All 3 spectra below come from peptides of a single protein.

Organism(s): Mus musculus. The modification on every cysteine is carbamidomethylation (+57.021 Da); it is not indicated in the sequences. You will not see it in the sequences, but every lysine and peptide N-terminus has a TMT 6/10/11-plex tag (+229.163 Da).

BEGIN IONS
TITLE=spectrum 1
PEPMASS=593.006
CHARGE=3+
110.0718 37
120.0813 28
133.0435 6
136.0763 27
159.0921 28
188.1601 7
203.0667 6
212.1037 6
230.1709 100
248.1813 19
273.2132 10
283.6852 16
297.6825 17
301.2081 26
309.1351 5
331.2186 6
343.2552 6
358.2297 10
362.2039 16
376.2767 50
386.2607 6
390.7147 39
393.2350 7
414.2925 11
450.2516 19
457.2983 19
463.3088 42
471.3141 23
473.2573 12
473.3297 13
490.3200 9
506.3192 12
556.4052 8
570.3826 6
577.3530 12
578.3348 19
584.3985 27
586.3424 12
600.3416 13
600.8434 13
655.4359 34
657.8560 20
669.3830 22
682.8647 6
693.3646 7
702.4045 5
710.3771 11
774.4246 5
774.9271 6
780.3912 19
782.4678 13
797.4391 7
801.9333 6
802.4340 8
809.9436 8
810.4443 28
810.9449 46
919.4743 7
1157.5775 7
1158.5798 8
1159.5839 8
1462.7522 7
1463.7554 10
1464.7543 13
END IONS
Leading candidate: AIGLAWRSN(+0.98)DSK, secure
Assignments: 159.0921 [immonium W] | 230.1709 [intact tag] | 273.2132 [a1] | 301.2081 [b1] | 376.2767 [y1] | 414.2925 [b2] | 463.3088 [y2] | 471.3141 [b3] | 556.4052 [a4] | 578.3348 [y3] | 584.3985 [b4] | 600.3416 [b9 2+] | 600.8434 [b9 2+ 13C] | 655.4359 [b5] | 657.8560 [b10 2+] | 693.3646 [y4] | 780.3912 [y5] | 919.4743 [y6-NH3]

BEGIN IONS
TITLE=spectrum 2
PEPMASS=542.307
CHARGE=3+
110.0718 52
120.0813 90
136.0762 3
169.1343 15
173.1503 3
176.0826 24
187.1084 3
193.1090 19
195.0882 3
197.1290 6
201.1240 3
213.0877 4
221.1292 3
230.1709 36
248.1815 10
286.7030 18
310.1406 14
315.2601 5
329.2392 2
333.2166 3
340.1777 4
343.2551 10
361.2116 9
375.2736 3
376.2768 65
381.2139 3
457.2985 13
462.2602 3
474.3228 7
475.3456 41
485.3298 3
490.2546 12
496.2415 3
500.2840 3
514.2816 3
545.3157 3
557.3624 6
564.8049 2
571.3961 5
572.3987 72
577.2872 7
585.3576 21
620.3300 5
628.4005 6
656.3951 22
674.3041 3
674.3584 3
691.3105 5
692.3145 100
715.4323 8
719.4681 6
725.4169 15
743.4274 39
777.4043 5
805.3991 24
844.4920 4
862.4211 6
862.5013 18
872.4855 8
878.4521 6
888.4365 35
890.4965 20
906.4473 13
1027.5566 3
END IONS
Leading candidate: MESN(+0.98)LTFPVK, secure
Assignments: 120.0813 [immonium F] | 169.1343 [int PV-CO] | 197.1290 [int PV] | 230.1709 [intact tag] | 286.7030 [y3 2+] | 333.2166 [a1] | 361.2116 [b1] | 376.2768 [y1] | 462.2602 [a2] | 475.3456 [y2] | 490.2546 [b2] | 572.3987 [y3] | 577.2872 [b3] | 674.3041 [b4-H2O] | 692.3145 [b4] | 719.4681 [y4] | 777.4043 [a5] | 805.3991 [b5] | 878.4521 [a6] | 888.4365 [b6-H2O] | 906.4473 [b6]

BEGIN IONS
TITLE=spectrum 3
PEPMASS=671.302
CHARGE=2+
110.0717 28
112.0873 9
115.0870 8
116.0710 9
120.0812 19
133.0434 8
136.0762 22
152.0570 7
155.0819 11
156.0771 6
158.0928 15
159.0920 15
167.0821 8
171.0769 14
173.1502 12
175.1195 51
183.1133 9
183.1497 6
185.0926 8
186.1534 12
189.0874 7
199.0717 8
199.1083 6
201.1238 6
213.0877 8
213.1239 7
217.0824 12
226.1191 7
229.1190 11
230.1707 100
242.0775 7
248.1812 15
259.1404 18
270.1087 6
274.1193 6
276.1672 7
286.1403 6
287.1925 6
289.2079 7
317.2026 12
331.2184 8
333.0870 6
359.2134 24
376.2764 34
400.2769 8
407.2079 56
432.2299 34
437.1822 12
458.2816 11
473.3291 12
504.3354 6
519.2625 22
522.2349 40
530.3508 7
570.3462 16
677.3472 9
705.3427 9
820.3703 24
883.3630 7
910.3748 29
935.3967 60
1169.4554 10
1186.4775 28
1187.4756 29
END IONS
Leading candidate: SDSWDN(+0.98)MTR, secure
Assignments: 112.0873 [immonium R-NH3] | 158.0928 [y1-NH3] | 159.0920 [immonium W] | 175.1195 [y1] | 230.1707 [intact tag] | 259.1404 [y2-NH3] | 276.1672 [y2] | 289.2079 [a1] | 317.2026 [b1] | 407.2079 [y3] | 432.2299 [b2] | 519.2625 [b3] | 522.2349 [y4] | 677.3472 [a4] | 705.3427 [b4] | 820.3703 [b5] | 910.3748 [y7] | 935.3967 [b6]

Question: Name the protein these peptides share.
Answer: Receptor-type tyrosine-protein phosphatase eta (Ptprj, Q64455).

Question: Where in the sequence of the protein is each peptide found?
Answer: MESNLTFPVK (75-84), AIGLAWRSNDSK (371-382), SDSWDNMTR (657-665).

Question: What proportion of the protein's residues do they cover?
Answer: Sequence coverage: 31/1238 residues, 3%.